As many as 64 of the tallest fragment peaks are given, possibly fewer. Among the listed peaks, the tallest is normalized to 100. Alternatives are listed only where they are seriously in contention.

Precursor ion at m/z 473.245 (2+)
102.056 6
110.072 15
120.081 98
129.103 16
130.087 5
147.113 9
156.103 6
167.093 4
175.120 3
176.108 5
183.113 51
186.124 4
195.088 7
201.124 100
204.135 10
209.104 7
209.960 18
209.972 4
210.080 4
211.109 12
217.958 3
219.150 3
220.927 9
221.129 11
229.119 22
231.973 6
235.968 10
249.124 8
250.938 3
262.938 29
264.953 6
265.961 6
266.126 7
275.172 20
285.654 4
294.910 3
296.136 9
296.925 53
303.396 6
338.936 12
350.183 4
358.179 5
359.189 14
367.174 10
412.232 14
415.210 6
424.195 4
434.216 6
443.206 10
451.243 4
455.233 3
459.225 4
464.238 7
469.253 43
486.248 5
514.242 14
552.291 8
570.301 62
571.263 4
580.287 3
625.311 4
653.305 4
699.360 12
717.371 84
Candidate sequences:
* EVFTGHAGK [secure]
Calculated mass: 944.4716 Da
Intensity explained: 69%
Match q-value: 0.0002
Order not fixed by the main ion series: E1-V2
Fragment matches: 147.113 [y1+ +K], 204.135 [y2+ +G], 275.172 [y3+ +A], 412.232 [y4+ +H], 469.253 [y5+ +G], 570.301 [y6+ +T], 285.654 [y6++], 717.371 [y7+ +F], 359.189 [y7++], 229.119 [b2+ +EV], 129.103 [y1-H2O+], 130.087 [y1-NH3+], 186.124 [y2-H2O+], 552.291 [y6-H2O+], 699.360 [y7-H2O+], 350.183 [y7-H2O++], 211.109 [b2-H2O+], 358.179 [b3-H2O+], 459.225 [b4-H2O+], 653.305 [b6-H2O+], 102.056 [a1+], 201.124 [a2+], 464.238 [precursor-H2O++], 167.093 [int. GH-CO], 195.088 [int. GH], 209.104 [int. HA], 221.129 [int. FT-CO], 249.124 [int. FT], 266.126 [int. GHA], 296.136 [int. TGH], 367.174 [int. TGHA], 443.206 [int. FTGH], 110.072 [Imm-H], 120.081 [Imm-F]

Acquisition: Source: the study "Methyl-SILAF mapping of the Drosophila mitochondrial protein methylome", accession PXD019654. Biological source: Drosophila melanogaster. enzyme=trypsin. Ions fragmented via HCD.